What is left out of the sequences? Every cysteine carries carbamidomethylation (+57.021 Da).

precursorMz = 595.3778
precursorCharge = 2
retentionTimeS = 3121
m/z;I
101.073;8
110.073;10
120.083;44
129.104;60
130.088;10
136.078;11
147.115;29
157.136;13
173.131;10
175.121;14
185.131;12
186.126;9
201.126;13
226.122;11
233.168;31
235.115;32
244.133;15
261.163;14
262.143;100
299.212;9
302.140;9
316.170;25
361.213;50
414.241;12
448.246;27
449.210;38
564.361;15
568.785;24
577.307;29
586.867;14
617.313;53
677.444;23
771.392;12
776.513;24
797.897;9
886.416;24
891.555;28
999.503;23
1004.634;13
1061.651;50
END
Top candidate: KGIDVILLYR
Probability correct: 99%
Backbone bonds with an ion: 7 of 9; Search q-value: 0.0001; Protein: Phage major tail protein, TP901-1 family (BTBSAS_20276, A0A1D2KIC1); Position in protein: 6-15; Order not shown by the fragments: L7-Y9
Peak assignments:
175.121  y1
564.361  y4
677.444  y5
776.513  y6
1004.634  y8
1061.651  y9
186.126  b2
299.212  b3
414.241  b4
586.867  p-NH3 2+
136.078  imm. Y

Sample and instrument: Recorded for this sample: material: bacterial cells; medium: meat simulation medium; time: exponential growth phase. The peptides result from digestion with trypsin. How were the spectra acquired? On Q Exactive HF-X, using HCD.